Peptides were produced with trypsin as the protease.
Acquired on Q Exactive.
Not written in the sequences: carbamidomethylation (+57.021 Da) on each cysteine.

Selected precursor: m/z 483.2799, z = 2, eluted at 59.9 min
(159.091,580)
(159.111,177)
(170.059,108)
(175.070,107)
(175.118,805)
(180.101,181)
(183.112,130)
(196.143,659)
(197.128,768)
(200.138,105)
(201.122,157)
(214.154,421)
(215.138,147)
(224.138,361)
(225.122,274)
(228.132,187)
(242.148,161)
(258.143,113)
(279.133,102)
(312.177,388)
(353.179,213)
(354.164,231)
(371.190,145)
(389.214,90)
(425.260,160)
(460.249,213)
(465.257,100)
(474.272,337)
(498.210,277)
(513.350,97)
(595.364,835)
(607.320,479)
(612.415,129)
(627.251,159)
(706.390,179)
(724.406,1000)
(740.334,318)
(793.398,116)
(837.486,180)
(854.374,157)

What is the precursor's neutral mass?
Applying (m/z − 1.00728) × 2 yields 964.545 Da.

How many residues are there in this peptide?
Residue count: 8.

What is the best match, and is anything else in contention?
QLELGLHR
Estimated confidence: firm, 98%

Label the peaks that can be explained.
175.118 -> y1 | 214.154 -> a2 | 224.138 -> b2-H2O | 225.122 -> b2-NH3 | 242.148 -> b2 | 312.177 -> y2 | 353.179 -> b3-H2O | 354.164 -> b3-NH3 | 371.190 -> b3 | 425.260 -> y3 | 465.257 -> y4-NH3 | 474.272 -> precursor-H2O 2+ | 595.364 -> y5 | 706.390 -> y6-H2O | 724.406 -> y6 | 837.486 -> y7

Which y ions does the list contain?
y1, y2, y3, y5, y6 and y7.

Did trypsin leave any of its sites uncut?
None were missed.

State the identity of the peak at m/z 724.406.
m/z 724.406 is labelled y6, which refers to the last 6 residues (ELGLHR), charge 1+.

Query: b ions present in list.
b2 and b3.